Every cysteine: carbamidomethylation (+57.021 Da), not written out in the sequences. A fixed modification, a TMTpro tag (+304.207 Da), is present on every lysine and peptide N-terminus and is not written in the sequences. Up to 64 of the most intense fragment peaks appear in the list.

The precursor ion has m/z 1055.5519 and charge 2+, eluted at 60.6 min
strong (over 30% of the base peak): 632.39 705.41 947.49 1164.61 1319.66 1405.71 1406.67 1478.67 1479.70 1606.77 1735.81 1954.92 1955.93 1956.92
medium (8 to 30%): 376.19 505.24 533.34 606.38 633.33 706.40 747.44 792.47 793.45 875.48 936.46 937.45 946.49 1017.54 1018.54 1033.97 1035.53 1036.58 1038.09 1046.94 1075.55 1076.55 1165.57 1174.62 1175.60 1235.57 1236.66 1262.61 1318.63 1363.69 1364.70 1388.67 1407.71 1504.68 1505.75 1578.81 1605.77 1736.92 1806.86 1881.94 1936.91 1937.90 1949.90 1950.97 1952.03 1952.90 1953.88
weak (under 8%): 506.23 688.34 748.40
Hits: {"AETVSGSVEAQDVTGSLR": "confident, 99%"}
Modifications: only the fixed ones | Monoisotopic mass: 2109.0874 Da | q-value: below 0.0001 | Source protein: DUF4097 domain-containing protein (KY5_5408c, A0A291QFY3) | Residues: 136-153 | Organism: Streptomyces formicae | Observed mass: 2109.089 Da | Stretches of unproven order: G6-S7, T14-G15, S16-R18
Ions assigned: {"376.19": "b1", "505.24": "b2", "506.23": "b2 isotope", "533.34": "y5", "606.38": "b3", "632.39": "y6", "633.33": "y6 isotope", "688.34": "b4-NH3", "705.41": "b4", "706.40": "b4 isotope", "747.44": "y7", "792.47": "b5", "793.45": "b5 isotope", "875.48": "y8", "936.46": "b7", "937.45": "b7 isotope", "946.49": "y9", "1017.54": "b8-H2O", "1035.53": "b8", "1075.55": "y10", "1164.61": "b9", "1165.57": "b9 isotope", "1174.62": "y11", "1235.57": "b10", "1318.63": "y13", "1363.69": "b11", "1388.67": "y14-NH3", "1405.71": "y14", "1478.67": "b12", "1504.68": "y15", "1605.77": "y16", "1735.81": "b15", "1736.92": "b15 isotope"}

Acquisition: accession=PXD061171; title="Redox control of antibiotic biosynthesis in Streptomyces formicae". The sample was obtained from Streptomyces formicae. Experimental condition: material: whole-cell biomass; medium: SFM agar; time: 5 days growth. Digestion enzyme: trypsin. Which instrument and fragmentation? Orbitrap Eclipse and CID. Low-resolution MS/MS; allow 0.5 m/z on fragment masses.